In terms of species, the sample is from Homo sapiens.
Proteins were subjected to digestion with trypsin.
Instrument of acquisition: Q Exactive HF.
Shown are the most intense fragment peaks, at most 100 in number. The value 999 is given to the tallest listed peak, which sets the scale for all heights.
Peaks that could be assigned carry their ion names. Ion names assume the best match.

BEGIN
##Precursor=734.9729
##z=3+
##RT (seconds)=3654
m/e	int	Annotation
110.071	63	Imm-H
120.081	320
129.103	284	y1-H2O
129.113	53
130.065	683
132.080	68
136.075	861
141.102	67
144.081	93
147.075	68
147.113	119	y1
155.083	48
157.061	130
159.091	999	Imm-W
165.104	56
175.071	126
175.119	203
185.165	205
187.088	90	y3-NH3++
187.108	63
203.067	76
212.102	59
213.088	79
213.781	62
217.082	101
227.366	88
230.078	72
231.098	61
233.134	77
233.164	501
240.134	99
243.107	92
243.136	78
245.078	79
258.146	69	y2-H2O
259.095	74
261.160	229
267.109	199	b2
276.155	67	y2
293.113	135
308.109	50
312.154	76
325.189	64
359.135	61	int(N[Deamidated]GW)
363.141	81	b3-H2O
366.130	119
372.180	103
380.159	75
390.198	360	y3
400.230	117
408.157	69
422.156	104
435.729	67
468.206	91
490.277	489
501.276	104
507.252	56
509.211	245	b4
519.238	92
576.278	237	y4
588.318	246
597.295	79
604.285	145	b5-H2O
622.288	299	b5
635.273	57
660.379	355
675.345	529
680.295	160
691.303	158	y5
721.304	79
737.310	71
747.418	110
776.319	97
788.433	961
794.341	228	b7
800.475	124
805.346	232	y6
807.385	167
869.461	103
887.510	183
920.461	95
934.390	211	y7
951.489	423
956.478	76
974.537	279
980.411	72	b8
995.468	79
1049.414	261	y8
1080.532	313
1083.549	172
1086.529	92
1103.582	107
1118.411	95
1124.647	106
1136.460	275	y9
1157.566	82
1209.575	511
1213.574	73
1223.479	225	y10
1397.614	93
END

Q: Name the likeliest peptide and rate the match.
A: EHNQLN[Deamidated]GWSSDENDWNEK, 0.98

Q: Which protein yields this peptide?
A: Transmembrane glycoprotein NMB (GPNMB, Q14956), residues 40 to 57.

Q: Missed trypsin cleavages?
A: Zero missed sites.

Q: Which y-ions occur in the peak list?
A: y1, y2, y3, y4, y5, y6, y7, y8, y9 and y10.

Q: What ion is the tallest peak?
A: What appears at m/z 159.091 is Imm-W, namely the immonium ion of tryptophan.